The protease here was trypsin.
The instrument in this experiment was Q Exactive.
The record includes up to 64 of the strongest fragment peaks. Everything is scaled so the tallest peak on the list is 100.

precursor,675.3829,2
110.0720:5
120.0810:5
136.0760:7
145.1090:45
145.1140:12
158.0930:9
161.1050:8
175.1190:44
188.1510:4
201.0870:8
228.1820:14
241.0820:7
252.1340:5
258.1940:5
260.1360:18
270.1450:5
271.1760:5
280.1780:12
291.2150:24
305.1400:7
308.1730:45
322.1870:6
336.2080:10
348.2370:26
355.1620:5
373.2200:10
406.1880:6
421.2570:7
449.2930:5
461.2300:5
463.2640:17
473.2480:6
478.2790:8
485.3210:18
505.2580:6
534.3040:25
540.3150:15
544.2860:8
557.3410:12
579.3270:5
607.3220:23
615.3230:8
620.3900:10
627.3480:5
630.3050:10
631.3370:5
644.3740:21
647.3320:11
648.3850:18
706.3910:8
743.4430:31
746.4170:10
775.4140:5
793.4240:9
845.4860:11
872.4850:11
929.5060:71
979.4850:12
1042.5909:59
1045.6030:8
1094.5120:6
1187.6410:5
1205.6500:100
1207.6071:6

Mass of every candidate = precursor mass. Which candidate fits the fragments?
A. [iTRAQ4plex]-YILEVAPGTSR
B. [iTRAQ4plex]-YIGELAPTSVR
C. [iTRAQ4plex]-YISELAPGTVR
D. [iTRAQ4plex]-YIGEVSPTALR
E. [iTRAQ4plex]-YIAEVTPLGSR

It is D, [iTRAQ4plex]-YIGEVSPTALR. A count of matched b and y ions gives 5 for A, 9 for B, 5 for C, 13 for D and 5 for E.

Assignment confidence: 0.99
Annotation:
929.51: y9
1042.59: y10
308.17: b1
145.11: intact tag
175.12: y1
743.44: y7
607.32: b4
644.37: y6
540.32: y5-NH3
557.34: y5
280.18: a1
872.49: y8
158.09: y1-NH3
793.42: b6
706.39: b5
478.28: b3
421.26: b2
136.08: immonium Y
270.15: PTA internal
627.35: y6-NH3
271.18: y2-NH3
775.41: b6-H2O
252.13: PTA-H2O internal
579.33: a4